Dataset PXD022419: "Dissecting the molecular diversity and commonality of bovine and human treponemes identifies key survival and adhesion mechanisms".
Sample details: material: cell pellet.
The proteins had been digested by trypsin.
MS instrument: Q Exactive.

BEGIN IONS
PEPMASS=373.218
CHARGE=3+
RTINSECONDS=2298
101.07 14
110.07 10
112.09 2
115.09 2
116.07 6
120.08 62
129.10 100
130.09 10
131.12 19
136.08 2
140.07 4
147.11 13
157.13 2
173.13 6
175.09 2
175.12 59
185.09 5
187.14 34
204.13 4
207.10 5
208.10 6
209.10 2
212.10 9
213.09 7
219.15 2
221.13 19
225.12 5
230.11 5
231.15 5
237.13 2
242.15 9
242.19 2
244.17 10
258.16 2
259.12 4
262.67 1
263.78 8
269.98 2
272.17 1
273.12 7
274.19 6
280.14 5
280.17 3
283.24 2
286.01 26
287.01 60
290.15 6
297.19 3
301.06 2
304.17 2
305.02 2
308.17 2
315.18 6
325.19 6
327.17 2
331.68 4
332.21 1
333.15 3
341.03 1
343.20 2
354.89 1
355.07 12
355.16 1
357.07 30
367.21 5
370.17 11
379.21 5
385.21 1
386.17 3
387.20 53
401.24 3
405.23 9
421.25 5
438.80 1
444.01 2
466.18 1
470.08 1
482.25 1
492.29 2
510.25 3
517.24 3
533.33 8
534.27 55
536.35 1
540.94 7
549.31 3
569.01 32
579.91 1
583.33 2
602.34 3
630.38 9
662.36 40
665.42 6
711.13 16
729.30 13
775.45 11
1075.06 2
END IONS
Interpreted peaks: y1 +R at 175.12, y2 +D at 290.15, y3 +P at 387.20, y4 +F at 534.27, y5 +K at 662.36, y5(2+) at 331.68, y6 +I at 775.45, b2 +LQ at 242.15, b3 +T at 343.20, y2-17 at 273.12, y3-17 at 370.17, y4-17 at 517.24, y4-17(2+) at 259.12, b2-17 at 225.12, b3-18 at 325.19, Imm-Q at 101.07, Imm-R-17 at 112.09, Imm-F at 120.08
Peptide call: LQTIKFPDR
Posterior probability: 99%
Alternatives: none close
Modified residues: none
Formula: C51H84N14O14
Share of listed intensity explained: 36%
Precursor neutral mass: 1116.632 Da